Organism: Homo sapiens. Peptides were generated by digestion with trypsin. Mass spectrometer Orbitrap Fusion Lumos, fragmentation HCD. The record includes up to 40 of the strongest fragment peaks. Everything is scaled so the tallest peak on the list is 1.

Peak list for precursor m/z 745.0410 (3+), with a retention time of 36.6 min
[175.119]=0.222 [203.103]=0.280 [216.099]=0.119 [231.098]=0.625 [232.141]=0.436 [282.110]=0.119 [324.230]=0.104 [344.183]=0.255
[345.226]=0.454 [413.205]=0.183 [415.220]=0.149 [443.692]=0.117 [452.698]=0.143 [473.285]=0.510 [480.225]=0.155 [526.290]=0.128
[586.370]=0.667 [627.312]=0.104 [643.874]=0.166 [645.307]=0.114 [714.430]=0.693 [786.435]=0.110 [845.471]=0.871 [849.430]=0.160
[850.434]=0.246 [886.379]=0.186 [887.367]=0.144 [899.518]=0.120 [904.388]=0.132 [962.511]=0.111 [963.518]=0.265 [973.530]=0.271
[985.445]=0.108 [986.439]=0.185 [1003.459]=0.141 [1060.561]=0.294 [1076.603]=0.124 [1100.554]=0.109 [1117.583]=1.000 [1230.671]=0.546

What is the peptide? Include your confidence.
{"TELAC[Carbamidomethyl]NNTVIGSQMQLQLGR": "99%"}

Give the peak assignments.
175.119 y1, 203.103 a2, 216.099 internal NT, 231.098 b2, 232.141 y2, 344.183 b3, 345.226 y3, 415.220 b4, 473.285 y4, 586.370 y5, 714.430 y6, 845.471 y7, 886.379 b8-H2O, 887.367 b8-NH3, 904.388 b8, 973.530 y8, 985.445 b9-H2O, 1003.459 b9, 1060.561 y9, 1100.554 y10-NH3, 1117.583 y10, 1230.671 y11